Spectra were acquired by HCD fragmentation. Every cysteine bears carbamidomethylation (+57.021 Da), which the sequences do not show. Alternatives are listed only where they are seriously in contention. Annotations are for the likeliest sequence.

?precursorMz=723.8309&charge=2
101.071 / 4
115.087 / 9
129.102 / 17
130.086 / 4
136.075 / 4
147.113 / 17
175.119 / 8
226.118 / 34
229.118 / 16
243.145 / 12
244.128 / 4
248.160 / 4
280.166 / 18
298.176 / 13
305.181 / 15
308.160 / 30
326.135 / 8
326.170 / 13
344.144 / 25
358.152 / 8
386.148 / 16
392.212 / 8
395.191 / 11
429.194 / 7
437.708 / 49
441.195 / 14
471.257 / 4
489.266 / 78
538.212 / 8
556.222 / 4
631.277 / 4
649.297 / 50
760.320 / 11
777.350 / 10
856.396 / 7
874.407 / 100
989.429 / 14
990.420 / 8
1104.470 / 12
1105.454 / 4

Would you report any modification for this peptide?
Modifications to report: none.

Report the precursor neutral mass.
The expression (m/z − 1.00728) × 2 evaluates to 1445.647 Da.

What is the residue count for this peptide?
13 residues long.

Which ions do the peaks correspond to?
874.407 is y8, 489.266 is y5, 649.297 is y6, 437.708 is y8++, 226.118 is internal-PQ, 344.144 is internal-IDD, 129.102 is y1-H2O, 147.113 is y1, 386.148 is internal-PQC, 229.118 is internal-ID, 305.181 is y3, 989.429 is y9, 441.195 is b4-NH3, 326.170 is b3-NH3, 1104.470 is y10, 760.320 is y7-NH3, 777.350 is y7, 392.212 is y4, 429.194 is y8-NH3++, 856.396 is y8-H2O, 130.086 is y1-NH3, 471.257 is y5-H2O, 248.160 is y2, 101.071 is a1, 556.222 is b5-NH3

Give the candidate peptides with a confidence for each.
QTIDDPQCPSGTK
Estimated probability: 99%

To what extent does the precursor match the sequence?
+1.1 ppm, based on a calculated m/z of 723.8301.

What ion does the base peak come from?
The signal at m/z 874.407 corresponds to y8, namely the last 8 residues (PQCPSGTK), charge 1+.